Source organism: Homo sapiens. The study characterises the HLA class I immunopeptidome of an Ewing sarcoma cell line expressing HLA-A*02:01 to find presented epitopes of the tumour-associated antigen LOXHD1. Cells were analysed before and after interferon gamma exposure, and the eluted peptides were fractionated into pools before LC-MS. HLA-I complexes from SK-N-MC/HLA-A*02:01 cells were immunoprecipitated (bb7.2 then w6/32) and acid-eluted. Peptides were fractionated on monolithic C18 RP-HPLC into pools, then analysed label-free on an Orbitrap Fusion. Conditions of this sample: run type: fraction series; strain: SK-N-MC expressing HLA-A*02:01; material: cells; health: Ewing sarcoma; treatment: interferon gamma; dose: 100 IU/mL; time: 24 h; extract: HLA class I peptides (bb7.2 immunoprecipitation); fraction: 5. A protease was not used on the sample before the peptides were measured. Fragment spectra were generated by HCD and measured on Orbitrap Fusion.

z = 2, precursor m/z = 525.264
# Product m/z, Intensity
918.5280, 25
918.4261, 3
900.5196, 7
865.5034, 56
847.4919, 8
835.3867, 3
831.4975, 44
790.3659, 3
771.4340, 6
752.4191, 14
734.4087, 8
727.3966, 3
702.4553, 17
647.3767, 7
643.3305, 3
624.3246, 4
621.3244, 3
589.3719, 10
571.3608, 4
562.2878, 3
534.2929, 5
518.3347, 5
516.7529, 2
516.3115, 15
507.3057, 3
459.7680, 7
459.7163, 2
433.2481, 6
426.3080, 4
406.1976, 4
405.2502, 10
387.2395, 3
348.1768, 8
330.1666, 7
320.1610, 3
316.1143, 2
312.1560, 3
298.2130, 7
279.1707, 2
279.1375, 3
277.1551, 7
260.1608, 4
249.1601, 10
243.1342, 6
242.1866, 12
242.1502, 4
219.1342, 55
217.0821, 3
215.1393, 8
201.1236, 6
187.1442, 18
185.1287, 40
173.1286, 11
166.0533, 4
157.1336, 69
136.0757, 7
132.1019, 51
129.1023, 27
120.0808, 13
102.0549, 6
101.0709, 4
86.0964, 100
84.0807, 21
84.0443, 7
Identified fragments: 132.1019 y(1), 260.1608 y(2), 201.1236 b(2), 330.1666 b(3), 790.3659 b(7), 918.4261 b(8), 242.1502 y(2)-H2O, 243.1342 y(2)-NH3, 312.1560 b(3)-H2O, 173.1286 a(2), 516.7529 p-NH3^2+, 84.0443 immonium E-H2O, 86.0964 immonium L/I, 101.0709 immonium Q, 102.0549 immonium E
Candidate: TVEDIMTQL 50%; or TLAEDLM[Oxidation]QL 10%
Measured neutral mass: 1048.513 Da
Likely co-fragmented peptide: AILKYIESL, charge 2, m/z 525.32; its peaks: 185.1287 b(2), 219.1342 y(2), 298.2130 b(3), 348.1768 y(3), 426.3080 b(4), 589.3719 b(5), 624.3246 y(5), 702.4553 b(6), 752.4191 y(6), 831.4975 b(7), 865.5034 y(7), 918.5280 b(8)